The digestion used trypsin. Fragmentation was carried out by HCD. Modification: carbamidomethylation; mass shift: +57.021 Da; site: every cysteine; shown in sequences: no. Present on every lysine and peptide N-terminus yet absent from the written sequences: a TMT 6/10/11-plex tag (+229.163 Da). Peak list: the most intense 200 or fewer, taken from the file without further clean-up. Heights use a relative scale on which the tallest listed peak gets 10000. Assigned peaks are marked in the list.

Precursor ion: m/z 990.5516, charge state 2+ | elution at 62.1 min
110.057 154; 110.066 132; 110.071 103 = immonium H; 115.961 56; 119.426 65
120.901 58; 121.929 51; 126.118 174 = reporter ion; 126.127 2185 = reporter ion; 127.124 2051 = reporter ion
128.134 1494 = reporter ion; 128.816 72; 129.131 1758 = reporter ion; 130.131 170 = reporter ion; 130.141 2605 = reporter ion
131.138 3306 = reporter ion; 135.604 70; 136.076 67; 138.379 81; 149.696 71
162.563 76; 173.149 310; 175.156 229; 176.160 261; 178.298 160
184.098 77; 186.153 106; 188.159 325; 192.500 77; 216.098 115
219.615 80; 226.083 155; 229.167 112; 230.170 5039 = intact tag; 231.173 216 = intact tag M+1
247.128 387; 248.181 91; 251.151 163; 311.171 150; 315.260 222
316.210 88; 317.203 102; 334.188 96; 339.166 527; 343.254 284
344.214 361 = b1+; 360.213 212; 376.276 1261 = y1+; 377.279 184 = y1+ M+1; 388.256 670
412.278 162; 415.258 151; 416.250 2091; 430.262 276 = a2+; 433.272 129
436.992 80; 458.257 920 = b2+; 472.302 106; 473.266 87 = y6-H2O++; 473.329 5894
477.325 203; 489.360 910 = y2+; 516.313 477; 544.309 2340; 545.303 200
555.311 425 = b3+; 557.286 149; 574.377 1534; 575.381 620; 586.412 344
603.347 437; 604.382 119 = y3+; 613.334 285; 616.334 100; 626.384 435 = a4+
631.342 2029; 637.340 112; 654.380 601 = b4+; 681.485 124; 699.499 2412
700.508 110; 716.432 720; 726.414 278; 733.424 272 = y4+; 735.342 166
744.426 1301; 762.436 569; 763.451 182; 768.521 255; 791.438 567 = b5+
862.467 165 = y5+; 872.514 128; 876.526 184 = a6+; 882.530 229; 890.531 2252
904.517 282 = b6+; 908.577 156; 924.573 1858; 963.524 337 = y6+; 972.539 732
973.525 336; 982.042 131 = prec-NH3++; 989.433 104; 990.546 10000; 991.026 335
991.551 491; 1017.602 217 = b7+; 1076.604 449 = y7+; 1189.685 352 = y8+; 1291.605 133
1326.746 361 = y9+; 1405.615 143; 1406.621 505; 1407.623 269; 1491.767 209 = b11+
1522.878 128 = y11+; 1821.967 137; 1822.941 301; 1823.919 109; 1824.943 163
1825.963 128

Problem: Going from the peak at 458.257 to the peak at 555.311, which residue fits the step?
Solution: The match is proline (P): gap 97.054, residue mass 97.053.

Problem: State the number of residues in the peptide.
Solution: Residue count: 13.

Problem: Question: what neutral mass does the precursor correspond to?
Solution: In daltons, 1979.089, from (m/z − 1.00728) × 2.

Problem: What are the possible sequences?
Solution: NNPVHLITEEDLK
Probability: 90%

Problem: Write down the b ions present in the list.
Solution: b1, b2, b3, b4, b5, b6, b7 and b11.